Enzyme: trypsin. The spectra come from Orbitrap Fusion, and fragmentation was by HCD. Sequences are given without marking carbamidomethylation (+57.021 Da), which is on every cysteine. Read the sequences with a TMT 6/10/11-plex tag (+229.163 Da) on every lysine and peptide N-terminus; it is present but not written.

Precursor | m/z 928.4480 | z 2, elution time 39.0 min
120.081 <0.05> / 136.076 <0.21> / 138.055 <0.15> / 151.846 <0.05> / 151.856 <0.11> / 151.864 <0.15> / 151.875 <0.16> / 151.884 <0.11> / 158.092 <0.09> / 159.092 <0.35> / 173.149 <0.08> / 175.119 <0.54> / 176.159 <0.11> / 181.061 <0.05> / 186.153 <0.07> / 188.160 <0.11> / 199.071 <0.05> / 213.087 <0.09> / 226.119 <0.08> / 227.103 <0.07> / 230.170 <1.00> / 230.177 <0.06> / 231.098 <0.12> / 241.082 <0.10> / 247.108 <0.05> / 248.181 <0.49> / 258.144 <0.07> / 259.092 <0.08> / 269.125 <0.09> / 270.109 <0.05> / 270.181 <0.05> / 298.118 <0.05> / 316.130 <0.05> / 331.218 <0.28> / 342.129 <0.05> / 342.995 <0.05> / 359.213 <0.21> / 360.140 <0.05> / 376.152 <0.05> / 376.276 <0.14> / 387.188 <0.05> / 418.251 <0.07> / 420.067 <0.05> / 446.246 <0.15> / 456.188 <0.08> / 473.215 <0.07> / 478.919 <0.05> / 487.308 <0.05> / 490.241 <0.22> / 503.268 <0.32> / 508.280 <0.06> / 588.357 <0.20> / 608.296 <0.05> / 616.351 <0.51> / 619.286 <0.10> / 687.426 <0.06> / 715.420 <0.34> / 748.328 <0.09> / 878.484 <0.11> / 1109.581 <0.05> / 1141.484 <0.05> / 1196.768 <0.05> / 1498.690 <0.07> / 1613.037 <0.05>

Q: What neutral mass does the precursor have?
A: 1854.881 Da, calculated as (m/z − 1.00728) × 2.

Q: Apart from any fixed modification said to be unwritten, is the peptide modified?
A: Modifications to report: none.

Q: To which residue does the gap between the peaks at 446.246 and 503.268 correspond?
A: The match is glycine (G): gap 57.022, residue mass 57.021.

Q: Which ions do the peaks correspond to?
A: {"y1": 175.119, "y3": 490.241, "y4": 619.286, "y5": 748.328, "y8": 1141.484, "b1": 359.213, "b2": 446.246, "b3": 503.268, "b4": 616.351, "b5": 715.420, "b6": 878.484, "y1-NH3": 158.092, "y3-NH3": 473.215, "a1": 331.218, "a2": 418.251, "a4": 588.357, "a5": 687.426, "int(TE-H2O)": 213.087, "int(TE)": 231.098, "int(EE-H2O)": 241.082, "int(SGL)": 258.144, "int(EE)": 259.092, "int(GLV)": 270.181, "int(EW-H2O)": 298.118, "int(EW)": 316.130, "int(TEE-H2O)": 342.129, "int(TEE)": 360.140, "imm. Y": 136.076, "imm. W": 159.092, "tag ion": 230.170}

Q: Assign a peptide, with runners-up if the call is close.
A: ESGLVYTEEEWER
ID confidence: near certain